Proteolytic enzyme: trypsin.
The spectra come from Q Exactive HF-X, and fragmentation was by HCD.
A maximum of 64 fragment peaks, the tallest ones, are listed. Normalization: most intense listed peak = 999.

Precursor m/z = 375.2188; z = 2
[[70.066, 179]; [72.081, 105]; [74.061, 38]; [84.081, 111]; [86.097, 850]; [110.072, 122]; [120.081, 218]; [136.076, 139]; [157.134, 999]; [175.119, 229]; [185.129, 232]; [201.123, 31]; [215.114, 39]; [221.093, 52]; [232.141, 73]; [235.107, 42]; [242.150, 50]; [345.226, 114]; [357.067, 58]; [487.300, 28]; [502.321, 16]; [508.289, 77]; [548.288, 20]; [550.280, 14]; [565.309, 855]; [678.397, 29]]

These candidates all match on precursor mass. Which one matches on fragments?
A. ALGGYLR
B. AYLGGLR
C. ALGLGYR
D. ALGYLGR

D
How many b and y ions match? 6 for A, 4 for B, 6 for C and 8 for D.

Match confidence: 99%
Peak identities: 86.10 immonium L/I; 136.08 immonium Y; 157.13 a2; 175.12 y1; 185.13 b2; 215.11 y2-17; 221.09 int. GY; 232.14 y2; 242.15 b3; 345.23 y3; 508.29 y4; 548.29 y5-17; 565.31 y5; 678.40 y6